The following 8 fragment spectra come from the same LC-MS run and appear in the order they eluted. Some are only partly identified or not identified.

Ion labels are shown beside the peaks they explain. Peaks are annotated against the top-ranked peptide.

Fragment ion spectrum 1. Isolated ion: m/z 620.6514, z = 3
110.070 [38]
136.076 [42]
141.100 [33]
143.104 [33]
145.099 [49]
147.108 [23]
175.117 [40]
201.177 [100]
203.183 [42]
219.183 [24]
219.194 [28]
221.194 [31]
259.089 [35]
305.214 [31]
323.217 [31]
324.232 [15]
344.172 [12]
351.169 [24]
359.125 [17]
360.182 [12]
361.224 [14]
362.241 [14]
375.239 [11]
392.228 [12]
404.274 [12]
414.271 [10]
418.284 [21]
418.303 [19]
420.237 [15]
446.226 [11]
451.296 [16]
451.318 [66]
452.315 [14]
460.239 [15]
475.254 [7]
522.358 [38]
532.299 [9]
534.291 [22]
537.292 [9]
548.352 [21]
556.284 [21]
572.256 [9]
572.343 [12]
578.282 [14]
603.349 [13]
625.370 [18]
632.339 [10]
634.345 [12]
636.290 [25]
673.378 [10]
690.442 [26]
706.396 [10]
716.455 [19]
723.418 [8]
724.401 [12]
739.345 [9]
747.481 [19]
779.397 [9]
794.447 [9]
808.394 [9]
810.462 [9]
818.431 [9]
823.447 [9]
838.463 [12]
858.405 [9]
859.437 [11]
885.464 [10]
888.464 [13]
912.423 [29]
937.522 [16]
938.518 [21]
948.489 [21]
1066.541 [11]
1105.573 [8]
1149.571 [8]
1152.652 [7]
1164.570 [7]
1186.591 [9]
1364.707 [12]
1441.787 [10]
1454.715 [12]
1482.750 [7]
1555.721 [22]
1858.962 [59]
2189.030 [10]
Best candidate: no peptide assigned
Precursor neutral mass: 1858.932 Da

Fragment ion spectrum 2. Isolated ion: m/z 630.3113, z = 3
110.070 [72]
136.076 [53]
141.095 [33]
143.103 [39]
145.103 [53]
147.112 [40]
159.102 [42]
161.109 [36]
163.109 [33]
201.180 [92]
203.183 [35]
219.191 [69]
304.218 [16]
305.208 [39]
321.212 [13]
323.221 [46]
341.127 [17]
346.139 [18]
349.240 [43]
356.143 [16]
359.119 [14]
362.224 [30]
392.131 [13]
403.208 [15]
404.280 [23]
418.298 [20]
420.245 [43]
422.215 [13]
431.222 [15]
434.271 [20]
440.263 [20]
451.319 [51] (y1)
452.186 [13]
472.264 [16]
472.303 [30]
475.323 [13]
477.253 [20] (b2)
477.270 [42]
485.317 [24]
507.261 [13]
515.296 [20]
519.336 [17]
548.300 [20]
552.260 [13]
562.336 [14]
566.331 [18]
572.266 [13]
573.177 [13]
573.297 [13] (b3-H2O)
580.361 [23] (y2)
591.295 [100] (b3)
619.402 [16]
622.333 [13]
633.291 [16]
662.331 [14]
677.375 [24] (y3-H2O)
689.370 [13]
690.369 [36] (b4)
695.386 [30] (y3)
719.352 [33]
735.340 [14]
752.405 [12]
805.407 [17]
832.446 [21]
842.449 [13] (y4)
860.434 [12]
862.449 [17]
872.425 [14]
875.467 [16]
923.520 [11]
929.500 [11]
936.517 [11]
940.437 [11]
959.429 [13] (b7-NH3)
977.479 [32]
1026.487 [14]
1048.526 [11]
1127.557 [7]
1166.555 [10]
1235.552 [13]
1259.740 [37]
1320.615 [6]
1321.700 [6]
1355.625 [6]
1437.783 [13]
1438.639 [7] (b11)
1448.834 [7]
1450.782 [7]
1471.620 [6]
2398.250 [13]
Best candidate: (+304.21)-GDNVNGDAFDEK(+304.21)
Assignment confidence: fair
Precursor neutral mass: 1887.912 Da

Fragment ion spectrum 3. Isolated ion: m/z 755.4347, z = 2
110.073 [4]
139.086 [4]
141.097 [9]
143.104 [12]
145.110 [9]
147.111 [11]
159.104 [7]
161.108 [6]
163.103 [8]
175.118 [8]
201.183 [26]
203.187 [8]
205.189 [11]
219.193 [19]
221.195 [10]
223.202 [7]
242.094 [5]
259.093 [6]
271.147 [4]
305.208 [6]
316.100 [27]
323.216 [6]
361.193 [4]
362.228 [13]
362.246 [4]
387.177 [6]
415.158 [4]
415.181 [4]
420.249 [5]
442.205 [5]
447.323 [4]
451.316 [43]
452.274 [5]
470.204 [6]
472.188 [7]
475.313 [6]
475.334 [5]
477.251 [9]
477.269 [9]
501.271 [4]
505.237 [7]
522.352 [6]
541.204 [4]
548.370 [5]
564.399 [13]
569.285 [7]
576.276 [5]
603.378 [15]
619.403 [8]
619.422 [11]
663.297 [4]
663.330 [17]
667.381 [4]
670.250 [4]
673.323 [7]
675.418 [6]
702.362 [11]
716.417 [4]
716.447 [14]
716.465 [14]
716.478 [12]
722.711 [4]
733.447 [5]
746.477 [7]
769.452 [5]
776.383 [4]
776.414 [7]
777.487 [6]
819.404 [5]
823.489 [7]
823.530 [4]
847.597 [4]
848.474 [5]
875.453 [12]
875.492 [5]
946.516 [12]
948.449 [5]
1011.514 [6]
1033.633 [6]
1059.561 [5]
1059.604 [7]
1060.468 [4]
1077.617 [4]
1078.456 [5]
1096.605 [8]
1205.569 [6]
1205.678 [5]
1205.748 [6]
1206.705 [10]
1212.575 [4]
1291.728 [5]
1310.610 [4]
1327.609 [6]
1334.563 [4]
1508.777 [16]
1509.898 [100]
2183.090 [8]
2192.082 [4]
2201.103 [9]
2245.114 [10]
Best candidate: no peptide assigned
Precursor neutral mass: 1508.855 Da

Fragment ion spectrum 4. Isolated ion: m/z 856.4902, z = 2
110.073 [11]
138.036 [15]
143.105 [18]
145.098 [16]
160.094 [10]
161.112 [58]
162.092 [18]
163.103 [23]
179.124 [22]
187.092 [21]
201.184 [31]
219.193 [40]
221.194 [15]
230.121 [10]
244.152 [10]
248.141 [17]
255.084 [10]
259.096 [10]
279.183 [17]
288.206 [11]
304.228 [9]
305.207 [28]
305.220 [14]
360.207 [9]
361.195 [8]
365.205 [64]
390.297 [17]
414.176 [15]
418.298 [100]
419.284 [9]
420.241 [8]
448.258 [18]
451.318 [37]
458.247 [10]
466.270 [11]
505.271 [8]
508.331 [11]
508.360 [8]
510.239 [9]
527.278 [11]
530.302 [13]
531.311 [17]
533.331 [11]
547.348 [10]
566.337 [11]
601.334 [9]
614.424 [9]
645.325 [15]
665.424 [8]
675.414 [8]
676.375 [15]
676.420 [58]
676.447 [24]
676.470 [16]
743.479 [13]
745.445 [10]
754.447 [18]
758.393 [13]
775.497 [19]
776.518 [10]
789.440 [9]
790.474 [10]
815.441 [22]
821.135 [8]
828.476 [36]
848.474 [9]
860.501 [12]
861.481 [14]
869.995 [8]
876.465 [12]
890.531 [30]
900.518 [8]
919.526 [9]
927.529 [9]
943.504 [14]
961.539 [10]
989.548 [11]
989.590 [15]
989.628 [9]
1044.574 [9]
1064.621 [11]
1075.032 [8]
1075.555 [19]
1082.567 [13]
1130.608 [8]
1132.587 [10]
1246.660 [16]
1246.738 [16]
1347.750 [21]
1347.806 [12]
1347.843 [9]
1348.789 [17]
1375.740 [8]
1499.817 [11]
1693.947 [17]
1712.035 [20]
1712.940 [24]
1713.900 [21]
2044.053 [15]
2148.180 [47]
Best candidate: no peptide assigned
Precursor neutral mass: 1710.966 Da

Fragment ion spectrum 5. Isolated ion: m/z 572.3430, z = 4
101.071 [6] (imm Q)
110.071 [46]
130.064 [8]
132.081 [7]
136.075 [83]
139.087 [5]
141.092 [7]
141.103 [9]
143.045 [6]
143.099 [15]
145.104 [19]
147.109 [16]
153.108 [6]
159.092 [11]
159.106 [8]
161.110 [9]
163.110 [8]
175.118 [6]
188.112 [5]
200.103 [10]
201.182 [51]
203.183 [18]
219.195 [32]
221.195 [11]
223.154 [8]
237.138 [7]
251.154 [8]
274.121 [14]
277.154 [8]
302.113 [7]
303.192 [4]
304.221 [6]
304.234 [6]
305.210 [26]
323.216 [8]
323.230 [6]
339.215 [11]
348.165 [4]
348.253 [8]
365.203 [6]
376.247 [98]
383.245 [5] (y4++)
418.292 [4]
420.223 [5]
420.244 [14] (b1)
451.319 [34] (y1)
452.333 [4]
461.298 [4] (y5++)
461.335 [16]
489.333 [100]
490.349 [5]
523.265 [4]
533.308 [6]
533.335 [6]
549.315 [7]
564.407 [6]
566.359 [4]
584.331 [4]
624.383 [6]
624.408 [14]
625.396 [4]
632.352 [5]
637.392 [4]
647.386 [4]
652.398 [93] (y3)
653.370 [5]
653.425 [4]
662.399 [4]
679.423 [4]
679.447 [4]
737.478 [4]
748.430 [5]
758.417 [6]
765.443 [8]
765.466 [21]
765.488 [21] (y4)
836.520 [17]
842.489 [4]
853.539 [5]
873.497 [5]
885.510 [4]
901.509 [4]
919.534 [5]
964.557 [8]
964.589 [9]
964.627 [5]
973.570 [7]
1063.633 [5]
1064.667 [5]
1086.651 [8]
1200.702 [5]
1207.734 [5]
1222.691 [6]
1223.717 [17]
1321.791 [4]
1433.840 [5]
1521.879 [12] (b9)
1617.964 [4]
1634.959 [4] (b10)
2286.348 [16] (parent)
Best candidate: (+304.21)-DQGEGK(+304.21)AARLNSK(+304.21)
Assignment confidence: tentative
Precursor neutral mass: 2285.343 Da

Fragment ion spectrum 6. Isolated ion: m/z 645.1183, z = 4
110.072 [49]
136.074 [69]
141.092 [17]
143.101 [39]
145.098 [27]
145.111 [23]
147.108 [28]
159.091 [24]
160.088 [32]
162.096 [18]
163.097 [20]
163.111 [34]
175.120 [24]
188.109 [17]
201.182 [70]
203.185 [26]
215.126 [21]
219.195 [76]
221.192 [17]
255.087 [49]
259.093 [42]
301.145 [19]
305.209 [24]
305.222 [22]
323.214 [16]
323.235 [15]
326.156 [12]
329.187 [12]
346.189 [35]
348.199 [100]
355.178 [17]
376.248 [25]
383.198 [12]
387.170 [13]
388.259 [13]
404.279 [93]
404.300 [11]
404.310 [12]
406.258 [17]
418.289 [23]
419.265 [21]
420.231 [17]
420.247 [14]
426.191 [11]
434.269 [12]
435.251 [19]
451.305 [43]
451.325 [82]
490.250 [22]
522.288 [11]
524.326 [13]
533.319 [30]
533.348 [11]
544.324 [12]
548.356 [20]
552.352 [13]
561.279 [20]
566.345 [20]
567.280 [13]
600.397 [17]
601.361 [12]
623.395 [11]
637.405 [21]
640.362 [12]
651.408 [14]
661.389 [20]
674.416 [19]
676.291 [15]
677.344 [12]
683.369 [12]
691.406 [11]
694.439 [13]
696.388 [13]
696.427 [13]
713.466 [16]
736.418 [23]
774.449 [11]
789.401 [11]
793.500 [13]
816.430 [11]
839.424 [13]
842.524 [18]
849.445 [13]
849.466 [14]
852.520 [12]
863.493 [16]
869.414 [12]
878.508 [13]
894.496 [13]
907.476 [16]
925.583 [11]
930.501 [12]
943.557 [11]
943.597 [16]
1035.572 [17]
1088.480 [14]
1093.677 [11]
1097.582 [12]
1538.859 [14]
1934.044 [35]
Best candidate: not identified
Precursor neutral mass: 2576.444 Da

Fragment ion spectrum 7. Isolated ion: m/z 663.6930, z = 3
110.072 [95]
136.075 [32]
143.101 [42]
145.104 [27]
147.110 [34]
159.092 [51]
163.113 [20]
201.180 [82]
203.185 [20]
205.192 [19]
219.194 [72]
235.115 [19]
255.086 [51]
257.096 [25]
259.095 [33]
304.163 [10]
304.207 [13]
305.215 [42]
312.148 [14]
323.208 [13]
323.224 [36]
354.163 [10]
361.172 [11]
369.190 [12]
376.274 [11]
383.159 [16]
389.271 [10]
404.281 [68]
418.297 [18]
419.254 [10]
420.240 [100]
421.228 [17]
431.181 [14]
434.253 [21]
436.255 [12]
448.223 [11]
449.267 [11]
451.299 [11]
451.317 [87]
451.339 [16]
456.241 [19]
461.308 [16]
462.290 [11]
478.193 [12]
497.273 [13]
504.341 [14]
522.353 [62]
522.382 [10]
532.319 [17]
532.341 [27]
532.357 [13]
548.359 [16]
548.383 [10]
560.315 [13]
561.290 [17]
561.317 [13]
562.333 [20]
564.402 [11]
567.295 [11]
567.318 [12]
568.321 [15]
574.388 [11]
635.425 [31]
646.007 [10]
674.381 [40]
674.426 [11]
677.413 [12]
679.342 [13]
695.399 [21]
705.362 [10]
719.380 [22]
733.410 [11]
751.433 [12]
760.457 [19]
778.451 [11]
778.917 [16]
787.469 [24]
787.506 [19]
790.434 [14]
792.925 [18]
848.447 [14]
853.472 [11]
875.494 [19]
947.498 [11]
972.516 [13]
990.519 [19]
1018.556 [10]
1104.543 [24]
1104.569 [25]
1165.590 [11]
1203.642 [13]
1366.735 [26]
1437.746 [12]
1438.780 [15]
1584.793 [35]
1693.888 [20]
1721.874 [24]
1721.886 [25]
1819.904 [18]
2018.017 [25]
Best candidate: no peptide assigned
Precursor neutral mass: 1988.057 Da

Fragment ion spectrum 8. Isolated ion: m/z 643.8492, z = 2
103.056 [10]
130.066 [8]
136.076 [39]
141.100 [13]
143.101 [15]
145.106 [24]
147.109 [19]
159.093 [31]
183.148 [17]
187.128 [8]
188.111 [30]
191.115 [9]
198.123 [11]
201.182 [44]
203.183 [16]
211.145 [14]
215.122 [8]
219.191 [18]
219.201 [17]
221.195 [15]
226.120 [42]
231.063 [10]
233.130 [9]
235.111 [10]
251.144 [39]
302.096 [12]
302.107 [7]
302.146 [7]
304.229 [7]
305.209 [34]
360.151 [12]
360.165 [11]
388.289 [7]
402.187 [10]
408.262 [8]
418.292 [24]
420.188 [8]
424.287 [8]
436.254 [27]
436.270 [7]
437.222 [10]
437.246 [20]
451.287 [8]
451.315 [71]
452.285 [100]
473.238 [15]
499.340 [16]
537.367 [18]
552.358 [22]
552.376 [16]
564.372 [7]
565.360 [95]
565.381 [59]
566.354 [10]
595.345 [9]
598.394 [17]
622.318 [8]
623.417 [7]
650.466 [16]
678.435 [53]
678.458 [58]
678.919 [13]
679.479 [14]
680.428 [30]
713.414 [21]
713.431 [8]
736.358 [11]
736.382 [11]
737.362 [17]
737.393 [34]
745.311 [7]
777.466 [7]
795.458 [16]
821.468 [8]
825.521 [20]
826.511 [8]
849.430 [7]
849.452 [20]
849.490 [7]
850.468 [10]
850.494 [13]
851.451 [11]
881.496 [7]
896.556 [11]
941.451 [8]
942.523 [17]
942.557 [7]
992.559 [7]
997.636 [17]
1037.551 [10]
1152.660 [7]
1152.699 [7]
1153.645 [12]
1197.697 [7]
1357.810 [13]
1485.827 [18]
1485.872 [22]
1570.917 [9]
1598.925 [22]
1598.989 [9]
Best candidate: no peptide assigned
Precursor neutral mass: 1285.684 Da

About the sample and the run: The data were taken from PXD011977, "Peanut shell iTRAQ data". The biological material was derived from Arachis hypogaea. Sample details: run type: fraction series; material: shell; extract: high-pH reversed-phase peptide fraction; itraq channels: mixed treatment conditions. The protease here was trypsin. The instrument was TripleTOF 5600.